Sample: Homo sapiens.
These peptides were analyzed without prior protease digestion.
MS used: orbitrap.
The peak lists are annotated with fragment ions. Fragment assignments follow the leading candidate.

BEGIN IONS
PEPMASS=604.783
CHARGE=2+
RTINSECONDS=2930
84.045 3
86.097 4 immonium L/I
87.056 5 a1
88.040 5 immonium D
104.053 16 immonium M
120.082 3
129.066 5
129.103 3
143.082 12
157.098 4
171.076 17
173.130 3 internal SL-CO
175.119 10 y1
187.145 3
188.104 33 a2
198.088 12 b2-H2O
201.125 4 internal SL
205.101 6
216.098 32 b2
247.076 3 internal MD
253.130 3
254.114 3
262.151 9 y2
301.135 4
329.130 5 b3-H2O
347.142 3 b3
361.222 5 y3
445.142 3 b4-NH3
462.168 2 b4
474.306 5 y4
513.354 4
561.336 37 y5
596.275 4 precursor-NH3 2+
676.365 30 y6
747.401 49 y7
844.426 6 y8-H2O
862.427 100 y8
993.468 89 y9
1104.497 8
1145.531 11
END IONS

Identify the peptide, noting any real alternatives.
#1 NTMDADSLVSR: 99%

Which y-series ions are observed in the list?
y1, y2, y3, y4, y5, y6, y7, y8 and y9.

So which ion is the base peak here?
The peak at m/z 862.427 is y8: the last 8 residues (DADSLVSR), charge 1+.

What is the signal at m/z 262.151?
Ion y2 is the peak at m/z 262.151: the last 2 residues (SR), charge 1+.